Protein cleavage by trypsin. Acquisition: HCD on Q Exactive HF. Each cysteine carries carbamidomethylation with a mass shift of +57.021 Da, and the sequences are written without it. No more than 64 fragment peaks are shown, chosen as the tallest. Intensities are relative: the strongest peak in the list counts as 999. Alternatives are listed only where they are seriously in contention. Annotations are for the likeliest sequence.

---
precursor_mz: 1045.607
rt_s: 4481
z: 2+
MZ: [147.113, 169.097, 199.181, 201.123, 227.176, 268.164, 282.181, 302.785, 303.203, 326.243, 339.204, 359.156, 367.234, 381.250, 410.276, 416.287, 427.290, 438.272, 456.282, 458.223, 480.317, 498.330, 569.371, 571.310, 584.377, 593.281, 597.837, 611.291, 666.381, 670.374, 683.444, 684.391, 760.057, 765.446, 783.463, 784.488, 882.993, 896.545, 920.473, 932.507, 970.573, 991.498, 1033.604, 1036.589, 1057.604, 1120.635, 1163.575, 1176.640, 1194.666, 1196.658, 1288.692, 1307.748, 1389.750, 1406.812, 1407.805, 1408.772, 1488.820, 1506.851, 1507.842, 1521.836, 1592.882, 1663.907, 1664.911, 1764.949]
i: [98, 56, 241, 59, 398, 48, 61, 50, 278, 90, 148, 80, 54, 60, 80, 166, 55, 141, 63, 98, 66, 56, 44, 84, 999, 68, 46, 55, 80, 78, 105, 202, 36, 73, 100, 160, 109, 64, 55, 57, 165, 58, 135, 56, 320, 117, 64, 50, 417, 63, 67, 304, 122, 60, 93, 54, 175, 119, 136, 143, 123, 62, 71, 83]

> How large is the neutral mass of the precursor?
The m/z less the proton mass (1.00728), all multiplied by 2, is 2089.199 Da.

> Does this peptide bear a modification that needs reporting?
No modifications to list.

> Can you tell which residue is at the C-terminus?
Lysine, i.e. K.

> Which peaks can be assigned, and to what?
147.113 y1, 303.203 y3, 416.287 y4, 584.377 y6, 683.444 y7, 784.488 y8, 970.573 y9, 1057.604 y10, 1194.666 y11, 597.837 y11++, 1307.748 y12, 1406.812 y13, 1521.836 y14, 1592.882 y15, 1663.907 y16, 1764.949 y17, 882.993 y17++, 227.176 b2, 326.243 b3, 427.290 b4, 498.330 b5, 569.371 b6, 684.391 b7, 783.463 b8, 896.545 b9, 1033.604 b10, 1120.635 b11, 1506.851 b14, 1176.640 y11-H2O, 480.317 b5-H2O, 666.381 b7-H2O, 765.446 b8-H2O, 1288.692 b12-H2O, 1389.750 b13-H2O, 1488.820 b14-H2O, 199.181 a2, 1036.589 p-H2O++, 169.097 int(PA), 201.123 int(VT), 268.164 int(VPA), 282.181 int(PAL), 339.204 int(PALG), 359.156 int(TAAD), 381.250 int(VPAL), 438.272 int(PALGV), 1407.805 y13 isotope, 1507.842 b14 isotope, 1664.911 y16 isotope

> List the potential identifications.
ILVTAADVIHSWTVPALGVK (99%)

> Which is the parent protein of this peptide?
Cytochrome c oxidase subunit 2 (mt:CoII, P00408), residues 152 to 171; number of other genes with the same peptide: 2.

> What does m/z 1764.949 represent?
The peak at m/z 1764.949 is assigned to y17, which represents the last 17 residues (TAADVIHSWTVPALGVK), charge 1+.